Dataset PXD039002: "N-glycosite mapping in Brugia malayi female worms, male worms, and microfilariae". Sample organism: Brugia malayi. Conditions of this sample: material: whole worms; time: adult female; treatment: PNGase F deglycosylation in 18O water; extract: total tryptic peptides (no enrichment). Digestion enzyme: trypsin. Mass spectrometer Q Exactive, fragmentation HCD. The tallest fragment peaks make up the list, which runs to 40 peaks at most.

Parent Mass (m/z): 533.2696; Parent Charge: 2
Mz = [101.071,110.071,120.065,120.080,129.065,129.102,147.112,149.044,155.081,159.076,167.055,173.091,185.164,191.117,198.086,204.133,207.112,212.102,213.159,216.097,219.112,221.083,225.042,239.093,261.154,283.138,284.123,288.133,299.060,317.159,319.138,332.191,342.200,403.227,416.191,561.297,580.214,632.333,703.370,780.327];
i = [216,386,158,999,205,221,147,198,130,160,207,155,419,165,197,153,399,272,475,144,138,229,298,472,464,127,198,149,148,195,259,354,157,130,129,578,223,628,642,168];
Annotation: F immonium at 120.080; y9 at 703.370; y8 at 632.333; y7 at 561.297; y3 at 261.154; y4 at 332.191; y1-18 at 129.102; a2 at 101.071; b2 at 129.065; b3-18 at 198.086; int. FA-28 at 191.117; int. GT at 159.076; int. TA at 173.091; y2 at 204.133; y1 at 147.112; b3 at 216.097; int. FA at 219.112; int. TA-18 at 155.081; y5 at 403.227; b5-18 at 416.191
Peptide candidates: {"AGSFAAGTAAGGK": 0.99}
Modified residues: none; Chemical formula: C45H72N14O16; Explained intensity: 54%; Bonds covered: 10 of 12; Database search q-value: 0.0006; Precursor neutral mass: 1064.525 Da; Order not shown by the fragments: A1-G2, G7-T8